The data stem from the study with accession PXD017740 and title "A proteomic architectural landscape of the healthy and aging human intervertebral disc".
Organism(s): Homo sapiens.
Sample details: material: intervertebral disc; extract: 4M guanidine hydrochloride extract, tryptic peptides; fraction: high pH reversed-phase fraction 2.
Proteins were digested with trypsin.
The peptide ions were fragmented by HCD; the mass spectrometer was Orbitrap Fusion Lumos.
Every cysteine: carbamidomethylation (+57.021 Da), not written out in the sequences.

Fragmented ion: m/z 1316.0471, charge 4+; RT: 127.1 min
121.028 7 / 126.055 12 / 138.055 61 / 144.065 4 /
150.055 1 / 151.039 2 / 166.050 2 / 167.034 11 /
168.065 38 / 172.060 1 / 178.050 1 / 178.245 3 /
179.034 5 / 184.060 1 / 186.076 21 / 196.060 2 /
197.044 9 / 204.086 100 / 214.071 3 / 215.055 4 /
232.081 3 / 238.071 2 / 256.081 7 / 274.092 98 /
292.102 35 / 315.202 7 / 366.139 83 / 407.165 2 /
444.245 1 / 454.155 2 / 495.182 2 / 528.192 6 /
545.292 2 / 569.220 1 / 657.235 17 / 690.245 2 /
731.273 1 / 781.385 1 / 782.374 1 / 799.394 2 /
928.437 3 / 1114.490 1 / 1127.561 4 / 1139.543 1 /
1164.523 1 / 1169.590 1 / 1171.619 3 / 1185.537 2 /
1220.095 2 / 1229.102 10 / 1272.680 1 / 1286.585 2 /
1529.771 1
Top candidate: ADGTVNQIEGEATPVNLTEPAK plus an N-glycan near 3007 Da; its composition is open (0.90)
Measured neutral mass: 5260.159 Da
Fragment ions: y3 at 315.202 | y4 at 444.245 | y5 at 545.292 | b8 at 799.394 | b9 at 928.437 | b11 at 1114.490 | b12 at 1185.537 | b13 at 1286.585 | b8-H2O at 781.385 | b8-NH3 at 782.374 | ox HexNAc fragment at 138.055 | ox HexNAc fragment at 144.065 | ox HexNAc-2H2O at 168.065 | ox HexNAc-H2O at 186.076 | ox HexNAc at 204.086 | ox NeuAc-H2O at 274.092 | ox NeuAc at 292.102 | ox HexHexNAc at 366.139 | ox Hex2HexNAc at 528.192 | ox HexHexNAcNeuAc at 657.235 | Y0(2+) at 1127.561 | Y1(2+) at 1229.102